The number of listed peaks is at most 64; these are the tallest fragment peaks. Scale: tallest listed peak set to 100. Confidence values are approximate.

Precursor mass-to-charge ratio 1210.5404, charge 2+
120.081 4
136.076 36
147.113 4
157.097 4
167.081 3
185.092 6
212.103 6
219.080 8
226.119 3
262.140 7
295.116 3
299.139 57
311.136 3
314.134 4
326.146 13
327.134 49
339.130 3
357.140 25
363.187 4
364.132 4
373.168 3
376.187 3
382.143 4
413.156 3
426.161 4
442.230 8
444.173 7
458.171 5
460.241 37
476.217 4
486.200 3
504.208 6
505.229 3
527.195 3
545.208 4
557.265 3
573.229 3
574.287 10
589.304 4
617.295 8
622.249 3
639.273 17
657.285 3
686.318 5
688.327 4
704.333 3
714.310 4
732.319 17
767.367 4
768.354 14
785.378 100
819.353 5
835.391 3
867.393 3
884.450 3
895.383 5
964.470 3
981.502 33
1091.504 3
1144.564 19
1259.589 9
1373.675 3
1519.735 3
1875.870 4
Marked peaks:
120.081	imm(F)
136.076	imm(Y)
147.113	y1
157.097	int. SP-CO
167.081	int. SP-H2O
185.092	int. SP
212.103	int. PN
219.080	int. MS
262.140	y2
299.139	a2
314.134	int. PTD
326.146	int. PNN
327.134	b2
357.140	int. PSGD
363.187	y3
364.132	int. YMS-H2O
376.187	int. DFL
382.143	int. YMS
442.230	y4-H2O
458.171	b3
460.241	y4
504.208	int. PSGDF
527.195	b4-H2O
545.208	b4
574.287	y5
617.295	int. PSGDFL
639.273	int. PNNPTD
688.327	y6
767.367	y7-H2O
768.354	y7-NH3
785.378	y7
884.450	y8
964.470	y9-NH3
981.502	y9
1144.564	y10
1259.589	y11
1519.735	y13
1875.870	y17
Candidate: YYMSPSGDFLDYPVPNNPTDK
Conf.: 0.99
Alternatives: none in contention
Molecular formula: C110H154N24O36S
Precursor error: -0.7 ppm
Bond coverage: 15 of 20
Observed mass: 2419.066 Da

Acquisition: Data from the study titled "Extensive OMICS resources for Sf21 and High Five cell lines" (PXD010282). Species listed for the study: Spodoptera frugiperda and Trichoplusia ni. Sample details: strain: Sf21; material: cells; extract: tryptic peptides, high pH reversed-phase prefractionated; method: MaxQuant Andromeda peak list, HCD FTMS. The protein sample was treated with trypsin for digestion. The peak lists were processed by MaxQuant, which moves fragments of known charge to their 1+ m/z.